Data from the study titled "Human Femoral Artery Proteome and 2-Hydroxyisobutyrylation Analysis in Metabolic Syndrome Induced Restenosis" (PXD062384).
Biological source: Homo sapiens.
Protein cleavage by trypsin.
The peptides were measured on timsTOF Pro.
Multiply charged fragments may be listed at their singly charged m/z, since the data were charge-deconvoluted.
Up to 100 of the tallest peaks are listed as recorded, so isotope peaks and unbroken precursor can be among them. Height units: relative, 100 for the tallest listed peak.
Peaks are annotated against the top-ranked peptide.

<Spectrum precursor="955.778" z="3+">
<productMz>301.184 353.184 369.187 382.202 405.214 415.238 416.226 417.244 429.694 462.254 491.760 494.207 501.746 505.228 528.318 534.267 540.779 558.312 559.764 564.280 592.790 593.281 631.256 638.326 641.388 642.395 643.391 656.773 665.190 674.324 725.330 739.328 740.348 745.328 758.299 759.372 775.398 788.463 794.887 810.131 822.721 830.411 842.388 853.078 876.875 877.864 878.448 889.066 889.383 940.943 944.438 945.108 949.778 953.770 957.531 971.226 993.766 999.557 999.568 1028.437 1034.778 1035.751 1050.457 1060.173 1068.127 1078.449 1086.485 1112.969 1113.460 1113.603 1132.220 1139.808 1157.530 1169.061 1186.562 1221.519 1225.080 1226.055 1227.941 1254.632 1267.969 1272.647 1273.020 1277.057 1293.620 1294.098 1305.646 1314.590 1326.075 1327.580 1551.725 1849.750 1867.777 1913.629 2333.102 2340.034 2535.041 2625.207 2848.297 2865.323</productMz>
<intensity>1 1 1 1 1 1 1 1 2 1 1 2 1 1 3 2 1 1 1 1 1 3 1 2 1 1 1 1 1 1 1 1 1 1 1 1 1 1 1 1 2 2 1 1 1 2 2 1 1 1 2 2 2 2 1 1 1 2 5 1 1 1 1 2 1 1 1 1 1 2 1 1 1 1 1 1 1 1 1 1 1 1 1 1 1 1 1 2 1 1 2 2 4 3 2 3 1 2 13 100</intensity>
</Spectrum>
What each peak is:
  301.184 y3
  528.318 y5
  641.388 y6
  788.463 y7
  999.557 y9
  1113.603 y10
  1551.725 y13
  429.694 b7^2+
  494.207 b8^2+
  1086.485 b9
  593.281 b10^2+
  1314.590 b11
  739.328 b12^2+
  876.875 b14^2+
  1112.969 b18^2+
  1226.055 b20^2+
  1849.750 b15-NH3
  949.778 parent-H2O^3+
  2865.323 parent
Peptide call: KEEYGHNEVVEYDC[Carbamidomethyl]NPNFIINGPK, 0.90
Formula: C126H185N33O42S
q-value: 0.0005
Source protein: Complement factor H-related protein 5 (CFHR5, Q9BXR6)
Protein positions: 224-247
Measured neutral mass: 2864.312 Da
Residues whose order the peaks leave open: K1-N7, D13-C14, P16-N17, G22-K24